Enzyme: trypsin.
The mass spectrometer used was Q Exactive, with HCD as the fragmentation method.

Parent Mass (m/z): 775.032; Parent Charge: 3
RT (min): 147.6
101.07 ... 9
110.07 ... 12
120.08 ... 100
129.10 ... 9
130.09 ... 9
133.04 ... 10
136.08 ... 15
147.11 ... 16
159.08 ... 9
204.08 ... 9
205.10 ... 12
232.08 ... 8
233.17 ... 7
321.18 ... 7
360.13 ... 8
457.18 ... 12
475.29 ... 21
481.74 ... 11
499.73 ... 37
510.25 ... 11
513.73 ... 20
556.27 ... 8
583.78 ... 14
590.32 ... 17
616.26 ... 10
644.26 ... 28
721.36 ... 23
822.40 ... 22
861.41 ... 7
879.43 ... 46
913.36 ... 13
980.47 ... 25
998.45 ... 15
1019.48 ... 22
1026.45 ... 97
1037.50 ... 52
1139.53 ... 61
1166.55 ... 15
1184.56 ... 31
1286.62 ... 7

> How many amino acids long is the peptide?
Residue count: 21.

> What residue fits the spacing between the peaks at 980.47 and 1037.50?
The two peaks differ by 57.03; this matches glycine (G), residue mass 57.02.

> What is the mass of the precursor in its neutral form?
Using (m/z − 1.00728) × 3, the mass is 2322.074 Da.

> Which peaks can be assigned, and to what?
Imm-Q = 101.07; Imm-H = 110.07; Imm-F = 120.08; y1-H2O = 129.10; y1-NH3 = 130.09; a1 = 133.04; y1 = 147.11; int GT = 159.08; a2 = 204.08; int FG = 205.10; b2 = 232.08; b3 = 360.13; b8++ = 457.18; y4 = 475.29; y9-H2O++ = 481.74; y10-H2O++ = 510.25; b9++ = 513.73; y11-H2O++ = 583.78; y5 = 590.32; b5 = 644.26; y6 = 721.36; y7 = 822.40; y8-H2O = 861.41; y8 = 879.43; b8 = 913.36; y9 = 980.47; a9 = 998.45; y10-H2O = 1019.48; b9 = 1026.45; y10 = 1037.50; b10 = 1139.53; y11-H2O = 1166.55; y11 = 1184.56

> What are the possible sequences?
C(+57.02)AQFHPDGLIFGTGTMDSQIK (99%)

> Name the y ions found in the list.
y1, y4, y5, y6, y7, y8, y9, y10 and y11.